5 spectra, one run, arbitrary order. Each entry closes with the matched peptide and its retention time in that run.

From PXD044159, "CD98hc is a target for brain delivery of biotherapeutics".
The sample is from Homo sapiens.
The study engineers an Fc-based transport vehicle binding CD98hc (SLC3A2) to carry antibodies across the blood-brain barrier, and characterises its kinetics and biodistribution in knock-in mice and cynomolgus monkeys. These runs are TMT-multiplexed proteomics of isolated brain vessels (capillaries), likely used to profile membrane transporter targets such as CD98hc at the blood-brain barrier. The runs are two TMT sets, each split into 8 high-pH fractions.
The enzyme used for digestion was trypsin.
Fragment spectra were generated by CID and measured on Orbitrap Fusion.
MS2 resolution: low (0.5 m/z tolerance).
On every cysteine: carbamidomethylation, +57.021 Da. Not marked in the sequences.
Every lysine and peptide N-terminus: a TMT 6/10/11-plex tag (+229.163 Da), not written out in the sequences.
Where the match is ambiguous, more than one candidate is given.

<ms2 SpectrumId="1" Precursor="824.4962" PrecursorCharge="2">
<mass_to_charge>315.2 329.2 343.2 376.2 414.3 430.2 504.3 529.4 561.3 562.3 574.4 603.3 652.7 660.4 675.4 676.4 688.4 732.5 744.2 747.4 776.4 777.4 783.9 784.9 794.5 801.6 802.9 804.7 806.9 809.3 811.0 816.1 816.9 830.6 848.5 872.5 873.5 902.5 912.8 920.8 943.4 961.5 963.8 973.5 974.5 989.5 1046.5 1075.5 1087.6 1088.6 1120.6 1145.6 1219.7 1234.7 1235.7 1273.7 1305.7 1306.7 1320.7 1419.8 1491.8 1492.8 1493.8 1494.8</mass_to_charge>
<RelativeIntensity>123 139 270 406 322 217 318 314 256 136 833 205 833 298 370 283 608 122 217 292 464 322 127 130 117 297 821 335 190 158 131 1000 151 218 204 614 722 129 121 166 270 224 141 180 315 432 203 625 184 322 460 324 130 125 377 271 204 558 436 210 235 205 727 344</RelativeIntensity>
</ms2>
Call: IAFNTPTAVQK - 0.99
Interpreted peaks: 873.5 b(6)+ | 872.5 y(6)+ | 776.4 b(5)+ | 376.2 y(1)+ | 675.4 b(4)+ | 414.3 b(2)+ | 504.3 y(2)+ | 974.5 b(7)+ | 343.2 b(1)+ | 561.3 b(3)+ | 603.3 y(3)+ | 1305.7 y(10)+ | 1087.6 y(8)+ | 973.5 y(7)+ | 1234.7 y(9)+ | 315.2 a(1)+
Eluted at 101.6 min

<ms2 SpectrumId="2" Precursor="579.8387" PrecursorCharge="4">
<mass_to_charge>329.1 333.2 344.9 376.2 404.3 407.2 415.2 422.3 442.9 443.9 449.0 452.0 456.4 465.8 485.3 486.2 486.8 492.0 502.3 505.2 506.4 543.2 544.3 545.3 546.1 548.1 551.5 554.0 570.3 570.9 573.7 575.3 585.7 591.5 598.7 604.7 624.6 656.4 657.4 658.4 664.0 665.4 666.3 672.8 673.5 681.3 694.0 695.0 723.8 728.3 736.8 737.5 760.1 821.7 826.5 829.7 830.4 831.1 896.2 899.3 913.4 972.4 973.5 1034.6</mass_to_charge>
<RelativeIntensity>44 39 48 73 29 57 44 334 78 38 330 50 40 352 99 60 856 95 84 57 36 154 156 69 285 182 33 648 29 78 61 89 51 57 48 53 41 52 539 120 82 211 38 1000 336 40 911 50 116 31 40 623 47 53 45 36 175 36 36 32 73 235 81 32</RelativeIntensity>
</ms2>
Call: GSVAIWSGKPPICEK - 0.99
Interpreted peaks: 672.8 b(9)++ | 694.0 y(8)++ | 486.8 y(6)++ | 554.0 y(10)+++ | 737.5 y(9)++ | 657.4 b(5)+ | 465.8 b(7)++ | 422.3 b(6)++ | 972.4 y(6)+ | 665.4 y(3)+ or y(7)++ | 830.4 y(10)++ | 544.3 b(4)+ | 658.4 b(5)+ iso1 | 485.3 b(8)-H2O++ | 492.0 y(9)+++ | 575.3 p-H2O++++ | 664.0 b(9)-H2O++ | 973.5 y(6)+ iso1 | 376.2 y(1)+ | 545.3 b(4)+ iso1 | 505.2 y(2)+
Eluted at 107.5 min

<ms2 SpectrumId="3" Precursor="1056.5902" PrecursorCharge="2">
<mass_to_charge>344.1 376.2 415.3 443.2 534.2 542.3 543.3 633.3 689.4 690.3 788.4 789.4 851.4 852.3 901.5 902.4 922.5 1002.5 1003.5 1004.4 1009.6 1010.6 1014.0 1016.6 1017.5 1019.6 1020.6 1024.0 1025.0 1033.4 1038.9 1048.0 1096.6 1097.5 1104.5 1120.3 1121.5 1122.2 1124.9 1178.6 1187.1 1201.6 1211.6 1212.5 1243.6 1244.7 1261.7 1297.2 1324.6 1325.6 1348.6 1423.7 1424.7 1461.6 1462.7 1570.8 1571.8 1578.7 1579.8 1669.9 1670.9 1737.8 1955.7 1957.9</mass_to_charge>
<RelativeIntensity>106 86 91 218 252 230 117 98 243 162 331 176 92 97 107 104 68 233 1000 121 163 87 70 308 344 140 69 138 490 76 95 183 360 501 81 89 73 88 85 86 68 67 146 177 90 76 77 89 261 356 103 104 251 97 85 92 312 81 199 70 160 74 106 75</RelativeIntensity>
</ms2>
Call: NVVFVLDSSASMVGTK - 0.99
Interpreted peaks: 1096.6 y(9)+ | 788.4 b(5)+ | 1016.6 b(7)+ | 1324.6 y(11)+ | 534.2 y(3)+ | 689.4 b(4)+ | 542.3 b(3)+ | 443.2 b(2)+ | 789.4 b(5)+ iso1 | 1009.6 y(8)+ | 1211.6 y(10)+ | 901.5 b(6)+ | 344.1 b(1)+ | 1423.7 y(12)+ | 1348.6 b(11)+ | 633.3 y(4)+ | 1461.6 b(12)-H2O+ | 851.4 y(6)+ | 1570.8 y(13)+ | 415.3 a(2)+ | 1243.6 b(10)-H2O+ | 1010.6 y(8)+ iso1 | 376.2 y(1)+ | 1578.7 b(13)+ | 1261.7 b(10)+ | 1669.9 y(14)+ | 922.5 y(7)+
Eluted at 156.7 min

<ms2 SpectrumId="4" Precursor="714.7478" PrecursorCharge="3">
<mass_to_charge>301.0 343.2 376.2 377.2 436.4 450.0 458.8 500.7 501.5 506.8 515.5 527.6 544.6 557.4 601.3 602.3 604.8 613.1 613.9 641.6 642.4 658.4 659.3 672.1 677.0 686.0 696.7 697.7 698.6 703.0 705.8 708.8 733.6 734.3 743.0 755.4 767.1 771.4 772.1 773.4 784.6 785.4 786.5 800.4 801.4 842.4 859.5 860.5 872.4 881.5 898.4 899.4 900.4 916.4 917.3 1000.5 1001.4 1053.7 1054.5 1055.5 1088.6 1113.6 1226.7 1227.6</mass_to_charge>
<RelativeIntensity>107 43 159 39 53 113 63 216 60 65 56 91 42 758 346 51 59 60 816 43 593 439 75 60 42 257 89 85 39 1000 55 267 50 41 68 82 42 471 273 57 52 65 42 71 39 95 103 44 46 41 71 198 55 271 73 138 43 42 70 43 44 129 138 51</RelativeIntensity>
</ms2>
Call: LPVGGFAELIGSNGPQK - 0.99
Interpreted peaks: 613.9 b(10)++ | 557.4 b(9)++ | 642.4 b(11)++ | 771.4 b(14)++ | 658.4 y(4)+ | 601.3 y(3)+ | 916.4 y(7)+ | 708.8 p-H2O+++ | 686.0 b(12)++ | 500.7 b(8)++ | 899.4 y(7)-NH3+ | 376.2 y(1)+ | 1000.5 b(8)+ | 1226.7 b(10)+ | 1113.6 b(9)+ | 859.5 y(6)+ | 842.4 y(6)-NH3+ | 755.4 y(5)-NH3+ | 659.3 y(4)+ iso1 | 917.3 y(7)+ iso1 | 800.4 b(6)+ | 898.4 y(7)-H2O+ | 743.0 b(13)++ | 458.8 y(7)++ | 672.1 y(11)++ | 604.8 b(10)-H2O++ | 515.5 y(8)++ | 602.3 y(3)+ iso1 | 1227.6 b(10)+ iso1 | 860.5 y(6)+ iso1 | 1001.4 b(8)+ iso1 | 343.2 b(1)+ | 377.2 y(1)+ iso1 | 801.4 b(6)+ iso1
Eluted at 171.2 min

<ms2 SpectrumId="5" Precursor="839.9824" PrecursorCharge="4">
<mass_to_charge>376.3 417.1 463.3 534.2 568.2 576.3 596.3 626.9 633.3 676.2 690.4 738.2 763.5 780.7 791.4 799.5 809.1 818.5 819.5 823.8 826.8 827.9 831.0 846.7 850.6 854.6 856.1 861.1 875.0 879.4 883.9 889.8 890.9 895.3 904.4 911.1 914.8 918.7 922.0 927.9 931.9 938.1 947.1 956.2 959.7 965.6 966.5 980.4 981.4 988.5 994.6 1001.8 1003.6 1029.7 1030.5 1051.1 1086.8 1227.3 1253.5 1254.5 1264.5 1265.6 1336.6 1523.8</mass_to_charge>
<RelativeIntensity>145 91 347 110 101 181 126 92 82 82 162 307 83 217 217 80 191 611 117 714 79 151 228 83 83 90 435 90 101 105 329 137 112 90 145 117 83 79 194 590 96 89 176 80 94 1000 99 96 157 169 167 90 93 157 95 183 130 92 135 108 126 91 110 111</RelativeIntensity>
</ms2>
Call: GPVLPPESFVVLHRPNQDQILTNLSK - 0.99
Interpreted peaks: 965.6 b(24)+++ | 818.5 b(20)+++ | 927.9 b(15)++ or b(23)+++ | 856.1 b(21)+++ | 463.3 y(2)+ | 738.2 b(18)+++ | 791.4 y(5)+ | 576.3 y(3)+ | 947.1 y(14)++ | 988.5 b(8)-H2O+ | 994.6 y(15)-H2O++ or b(25)+++ | 690.4 y(4)+ | 376.3 y(1)+ | 904.4 y(6)+ | 596.3 b(4)+ | 879.4 b(14)++ | 1003.6 y(15)++ | 1227.3 b(20)++
Eluted at 146.5 min